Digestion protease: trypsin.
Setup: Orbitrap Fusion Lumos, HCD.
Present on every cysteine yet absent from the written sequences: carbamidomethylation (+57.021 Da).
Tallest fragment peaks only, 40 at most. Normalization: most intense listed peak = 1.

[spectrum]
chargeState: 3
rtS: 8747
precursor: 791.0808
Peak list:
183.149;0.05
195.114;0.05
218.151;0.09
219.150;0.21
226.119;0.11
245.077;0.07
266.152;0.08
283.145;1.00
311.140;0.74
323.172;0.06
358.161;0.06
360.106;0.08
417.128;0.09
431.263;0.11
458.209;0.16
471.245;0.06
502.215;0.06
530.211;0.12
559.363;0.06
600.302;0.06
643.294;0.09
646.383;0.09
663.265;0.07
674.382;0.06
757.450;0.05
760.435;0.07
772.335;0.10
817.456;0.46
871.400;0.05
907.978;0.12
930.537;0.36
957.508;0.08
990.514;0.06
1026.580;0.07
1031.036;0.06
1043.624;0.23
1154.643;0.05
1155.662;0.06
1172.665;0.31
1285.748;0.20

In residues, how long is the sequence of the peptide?
21 residues.

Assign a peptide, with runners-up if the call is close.
FYFVGDEDLLEIIGNSKNVAK 99%

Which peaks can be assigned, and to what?
218.151 = y2, 245.077 = internal DE, 283.145 = a2, 311.140 = b2, 358.161 = internal EDL, 360.106 = internal DED, 417.128 = internal GDED, 431.263 = y4, 458.209 = b3, 471.245 = internal EDLL, 559.363 = y5, 646.383 = y6, 760.435 = y7, 817.456 = y8, 907.978 = y17++, 930.537 = y9, 957.508 = y18++, 1031.036 = y19++, 1043.624 = y10, 1154.643 = y11-H2O, 1172.665 = y11, 1285.748 = y12